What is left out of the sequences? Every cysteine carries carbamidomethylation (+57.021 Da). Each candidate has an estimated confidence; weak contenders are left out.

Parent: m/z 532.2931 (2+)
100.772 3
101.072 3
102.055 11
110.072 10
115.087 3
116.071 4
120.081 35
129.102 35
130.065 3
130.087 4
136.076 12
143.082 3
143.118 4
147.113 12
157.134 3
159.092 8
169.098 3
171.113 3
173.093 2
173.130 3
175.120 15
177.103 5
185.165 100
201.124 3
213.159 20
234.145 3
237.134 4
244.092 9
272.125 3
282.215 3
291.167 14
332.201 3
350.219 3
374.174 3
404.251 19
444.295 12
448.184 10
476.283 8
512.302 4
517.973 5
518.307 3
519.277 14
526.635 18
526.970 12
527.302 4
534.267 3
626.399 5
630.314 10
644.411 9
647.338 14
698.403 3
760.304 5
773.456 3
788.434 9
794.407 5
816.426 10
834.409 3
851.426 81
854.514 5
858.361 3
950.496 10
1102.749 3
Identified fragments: y1 147.113, y2 234.145, y3 291.167, y4 404.251, y5 519.277, y6 647.338, y7 794.407, y8 851.426, y9 950.496, b2 213.159, y1-18 129.102, y1-17 130.087, y6-17 630.314, y8-17 834.409, b5-18 527.302, a2 185.165, int LG-28 143.118, int LG 171.113, int QD 244.092, int GFQD 448.184, imm. Q 101.072, imm. F 120.081
Match: LVGFQDLGSK (99%)
Chemical formula: C48H78N12O15; Calculated monoisotopic mass: 1062.5710 Da; Cleavages seen: 9 of 9; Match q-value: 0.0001; Precursor neutral mass: 1062.572 Da

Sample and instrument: Enzymatic digestion was performed using trypsin. Analysis was carried out on Q Exactive.